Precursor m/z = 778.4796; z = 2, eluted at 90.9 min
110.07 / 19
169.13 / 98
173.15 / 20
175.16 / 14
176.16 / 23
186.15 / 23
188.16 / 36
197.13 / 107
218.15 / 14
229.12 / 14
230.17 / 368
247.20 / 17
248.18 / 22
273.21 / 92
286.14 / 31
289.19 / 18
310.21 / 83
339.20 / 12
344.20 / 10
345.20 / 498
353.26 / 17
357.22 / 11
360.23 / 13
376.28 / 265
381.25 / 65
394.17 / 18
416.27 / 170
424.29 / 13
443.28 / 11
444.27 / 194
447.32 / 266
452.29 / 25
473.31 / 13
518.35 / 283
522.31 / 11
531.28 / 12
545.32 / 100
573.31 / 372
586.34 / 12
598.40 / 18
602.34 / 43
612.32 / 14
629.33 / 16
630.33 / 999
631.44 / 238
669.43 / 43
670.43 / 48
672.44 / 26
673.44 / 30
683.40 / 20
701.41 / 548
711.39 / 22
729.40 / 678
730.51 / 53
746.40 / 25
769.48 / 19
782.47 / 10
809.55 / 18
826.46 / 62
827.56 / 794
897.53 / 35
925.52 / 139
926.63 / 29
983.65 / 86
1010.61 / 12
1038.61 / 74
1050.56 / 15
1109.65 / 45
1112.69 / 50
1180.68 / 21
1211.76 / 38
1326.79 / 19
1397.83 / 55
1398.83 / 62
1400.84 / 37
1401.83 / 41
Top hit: (tmt)-DVEGVPVLAAK(tmt) 0.99
Mods: a TMT 6/10/11-plex tag on the N-terminus and a TMT 6/10/11-plex tag on K11
Calculated monoisotopic mass: 1554.9387 Da
Share of listed intensity explained: 88%
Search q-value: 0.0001
Precursor neutral mass: 1554.945 Da
Residues whose order the peaks leave open: none
Labelled peaks:
internal-VP-28: 169.13
internal-VP: 197.13
internal-VE: 229.12
cleaved tag: 230.17
internal-VEG: 286.14
internal-PVL: 310.21
b1: 345.20
y1: 376.28
internal-PVLA: 381.25
a2: 416.27
b2: 444.27
y2: 447.32
internal-PVLAA: 452.29
y3: 518.35
a3: 545.32
b3: 573.31
a4: 602.34
b4-18: 612.32
b4: 630.33
y4: 631.44
a5: 701.41
b5-18: 711.39
b5: 729.40
y5: 730.51
precursor-18^2: 769.48
b6: 826.46
y6: 827.56
a7: 897.53
b7: 925.52
y7: 926.63
y8: 983.65
a8: 1010.61
b8: 1038.61
b9: 1109.65
y9: 1112.69
b10: 1180.68
y10: 1211.76

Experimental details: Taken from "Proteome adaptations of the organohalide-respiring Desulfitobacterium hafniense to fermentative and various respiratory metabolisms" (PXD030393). The biological material was derived from Desulfitobacterium hafniense DCB-2. Sample conditions: strain: DCB-2; material: cells; extract: OFF-Gel peptide fraction; fraction: 01. Cleavage enzyme: trypsin. How were the spectra acquired? On Orbitrap Fusion Lumos, using HCD.